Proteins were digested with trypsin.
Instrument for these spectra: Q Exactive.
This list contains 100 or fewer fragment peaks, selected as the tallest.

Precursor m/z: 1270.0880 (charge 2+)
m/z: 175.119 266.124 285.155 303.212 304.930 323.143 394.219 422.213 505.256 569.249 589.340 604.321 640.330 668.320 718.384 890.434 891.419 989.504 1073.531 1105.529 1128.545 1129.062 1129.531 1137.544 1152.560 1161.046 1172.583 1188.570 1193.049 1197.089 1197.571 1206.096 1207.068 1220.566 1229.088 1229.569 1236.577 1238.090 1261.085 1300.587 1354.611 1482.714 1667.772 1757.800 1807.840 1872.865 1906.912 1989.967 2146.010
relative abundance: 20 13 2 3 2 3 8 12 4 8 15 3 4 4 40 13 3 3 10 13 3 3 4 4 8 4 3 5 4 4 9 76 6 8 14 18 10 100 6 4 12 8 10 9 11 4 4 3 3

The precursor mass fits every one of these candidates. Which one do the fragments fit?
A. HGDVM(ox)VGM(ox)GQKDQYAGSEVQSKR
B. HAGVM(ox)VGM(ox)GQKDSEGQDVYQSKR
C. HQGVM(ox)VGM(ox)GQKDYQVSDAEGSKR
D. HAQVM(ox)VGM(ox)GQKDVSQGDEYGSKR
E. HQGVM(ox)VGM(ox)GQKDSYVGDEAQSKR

Option E, HQGVM(ox)VGM(ox)GQKDSYVGDEAQSKR. Matched ions (b and y): 2 for A, 7 for B, 12 for C, 2 for D and 17 for E.

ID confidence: high
Fragment matches:
mz,ion
175.119,y1
266.124,b2
285.155,internal-QGV
303.212,y2
323.143,b3
394.219,a4
422.213,b4
569.249,b5
589.340,y5
604.321,b6-CH4SO
668.320,b6
718.384,y6
890.434,y8
989.504,y9
1105.529,y21-CH4SO(2+)
1128.545,y21-H2O(2+)
1137.544,y21(2+)
1152.560,y10
1193.049,y22-NH3(2+)
1236.577,b12-CH4SO
1238.090,precursor-CH4SO(2+)
1261.085,precursor-H2O(2+)
1300.587,b12
1354.611,y12
1482.714,y13
1667.772,y15
1906.912,y18-CH4SO